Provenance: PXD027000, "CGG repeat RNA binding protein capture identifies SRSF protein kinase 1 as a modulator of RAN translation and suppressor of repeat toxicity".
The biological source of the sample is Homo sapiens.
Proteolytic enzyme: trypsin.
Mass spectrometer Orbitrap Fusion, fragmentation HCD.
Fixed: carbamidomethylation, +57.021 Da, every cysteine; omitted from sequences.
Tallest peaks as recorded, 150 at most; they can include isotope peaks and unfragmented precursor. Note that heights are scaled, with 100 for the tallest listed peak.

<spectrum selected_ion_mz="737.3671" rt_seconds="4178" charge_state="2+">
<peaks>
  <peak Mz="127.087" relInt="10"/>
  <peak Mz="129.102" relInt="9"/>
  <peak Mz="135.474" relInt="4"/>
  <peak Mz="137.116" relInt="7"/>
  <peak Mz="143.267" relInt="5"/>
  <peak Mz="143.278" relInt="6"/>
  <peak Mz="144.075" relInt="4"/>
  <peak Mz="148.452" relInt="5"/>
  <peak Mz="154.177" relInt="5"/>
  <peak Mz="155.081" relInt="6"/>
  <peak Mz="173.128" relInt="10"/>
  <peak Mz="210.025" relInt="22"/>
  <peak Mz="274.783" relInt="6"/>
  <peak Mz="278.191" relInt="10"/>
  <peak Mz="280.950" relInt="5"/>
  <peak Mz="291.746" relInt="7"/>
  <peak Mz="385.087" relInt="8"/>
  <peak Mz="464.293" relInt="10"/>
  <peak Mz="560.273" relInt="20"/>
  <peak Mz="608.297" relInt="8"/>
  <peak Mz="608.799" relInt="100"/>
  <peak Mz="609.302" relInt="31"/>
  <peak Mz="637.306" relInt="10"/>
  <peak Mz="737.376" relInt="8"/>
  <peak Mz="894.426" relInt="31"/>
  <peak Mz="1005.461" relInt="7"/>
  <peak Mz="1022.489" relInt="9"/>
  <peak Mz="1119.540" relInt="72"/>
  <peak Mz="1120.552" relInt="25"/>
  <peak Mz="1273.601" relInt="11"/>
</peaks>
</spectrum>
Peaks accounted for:
127.087: internal GP-CO
155.081: internal GP
173.128: a2
278.191: y2
464.293: y4
560.273: y10^2
608.799: y11^2
609.302: y11^2 isotope
637.306: y12^2
894.426: y8
1005.461: y9-NH3
1022.489: y9
1119.540: y10
1120.552: y10 isotope
1273.601: y12
Best match: SLGPPQGEEDSVPR[Label:13C(6)]
Probability correct: 99%
Mods: a heavy SILAC label on R14; Elemental formula: C55[13C]6H98N18O24; Mass error: -0.4 ppm; Intensity explained: 77%; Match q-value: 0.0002; Species: Homo sapiens; Observed mass: 1472.720 Da